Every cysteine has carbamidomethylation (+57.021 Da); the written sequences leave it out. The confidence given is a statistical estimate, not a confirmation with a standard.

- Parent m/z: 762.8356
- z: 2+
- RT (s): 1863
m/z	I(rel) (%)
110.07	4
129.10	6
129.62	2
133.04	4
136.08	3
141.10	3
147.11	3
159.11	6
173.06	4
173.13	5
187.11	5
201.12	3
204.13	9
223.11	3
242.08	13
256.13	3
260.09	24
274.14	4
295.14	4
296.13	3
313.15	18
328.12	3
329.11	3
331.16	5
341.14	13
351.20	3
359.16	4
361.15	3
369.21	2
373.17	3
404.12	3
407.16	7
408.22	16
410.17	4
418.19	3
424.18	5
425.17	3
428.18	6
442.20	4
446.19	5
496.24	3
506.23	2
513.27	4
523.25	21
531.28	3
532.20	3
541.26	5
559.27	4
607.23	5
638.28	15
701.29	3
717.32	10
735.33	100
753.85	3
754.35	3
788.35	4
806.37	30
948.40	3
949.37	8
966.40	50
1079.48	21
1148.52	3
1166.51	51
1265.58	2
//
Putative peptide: GDSVSLCAPN[Deamidated]DGFGK
Chance of being right: 99%
Also possible: none found
Formula: C63H97N17O25S
Error: +0.3 ppm
Share of listed intensity explained: 82%
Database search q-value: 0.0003
Neutral mass: 1523.657 Da
Fragment ions: 147.11 = y1 | 204.13 = y2 | 351.20 = y3 | 408.22 = y4 | 523.25 = y5 | 638.28 = y6 | 735.33 = y7 | 806.37 = y8 | 966.40 = y9 | 1079.48 = y10 | 1166.51 = y11 | 1265.58 = y12 | 173.06 = b2 | 260.09 = b3 | 359.16 = b4 | 446.19 = b5 | 559.27 = b6 | 129.10 = y1-H2O | 187.11 = y2-NH3 | 506.23 = y5-NH3 | 717.32 = y7-H2O | 948.40 = y9-H2O | 949.37 = y9-NH3 | 242.08 = b3-H2O | 341.14 = b4-H2O | 428.18 = b5-H2O | 541.26 = b6-H2O | 701.29 = b7-H2O | 331.16 = a4 | 418.19 = a5 | 531.28 = a6 | 173.13 = int(SL-CO) | 201.12 = int(SL) | 256.13 = int(SVS-H2O) | 274.14 = int(SVS) | 328.12 = int(PN[Deamidated]D) | 361.15 = int(SLC) | 532.20 = int(PN[Deamidated]DGF) | 133.04 = imm C(cam)

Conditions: The analysed material came from Scophthalmus maximus. Experimental condition: material: liver lipid droplets; time: 48 hours post-injection; treatment: PBS injection (control). Digestion enzyme: trypsin. Instrument and fragmentation method: Q Exactive HF, HCD.